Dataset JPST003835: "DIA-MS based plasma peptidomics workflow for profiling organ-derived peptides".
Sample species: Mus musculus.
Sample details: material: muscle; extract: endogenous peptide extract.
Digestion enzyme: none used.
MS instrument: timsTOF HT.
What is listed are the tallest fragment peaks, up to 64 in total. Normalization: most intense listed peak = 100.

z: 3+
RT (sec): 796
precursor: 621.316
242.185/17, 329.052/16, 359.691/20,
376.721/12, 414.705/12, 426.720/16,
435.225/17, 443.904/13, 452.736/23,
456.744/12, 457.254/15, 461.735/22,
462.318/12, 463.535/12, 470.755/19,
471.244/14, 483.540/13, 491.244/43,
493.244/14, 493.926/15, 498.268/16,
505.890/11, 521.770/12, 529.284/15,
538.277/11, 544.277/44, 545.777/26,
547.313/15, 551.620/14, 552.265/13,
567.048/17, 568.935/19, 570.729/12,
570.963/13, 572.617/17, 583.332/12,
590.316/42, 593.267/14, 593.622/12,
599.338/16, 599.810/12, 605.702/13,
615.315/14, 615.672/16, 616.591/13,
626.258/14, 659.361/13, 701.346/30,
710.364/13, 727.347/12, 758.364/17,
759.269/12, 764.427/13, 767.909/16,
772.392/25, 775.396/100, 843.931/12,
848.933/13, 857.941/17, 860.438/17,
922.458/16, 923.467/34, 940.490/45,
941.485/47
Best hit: SGGQLKSGGPAFGQVKSQE, near certain, 99%
Modified residues: none
Calculated monoisotopic mass: 1860.9330 Da
Matched intensity: 54%
Bonds covered: 9 of 18
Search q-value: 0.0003
Stretches of unproven order: S1-L5, K6-G9, K16-Q18
Peak assignments: 242.185 is int(LK) | 359.691 is y6++ | 426.720 is b10-NH3++ | 435.225 is b10++ | 452.736 is y8-H2O++ | 461.735 is y8++ | 470.755 is b11++ | 491.244 is y4+ | 544.277 is b12++ | 545.777 is y10++ | 590.316 is y5+ | 615.315 is precursor-H2O+++ | 701.346 is y6-NH3+ | 710.364 is y14++ | 758.364 is y7-NH3+ | 772.392 is b9+ | 775.396 is y7+ | 848.933 is b18-H2O++ | 857.941 is b18++ | 922.458 is y8+ | 923.467 is b11-NH3+ | 940.490 is b11+ | 941.485 is b11+ M+1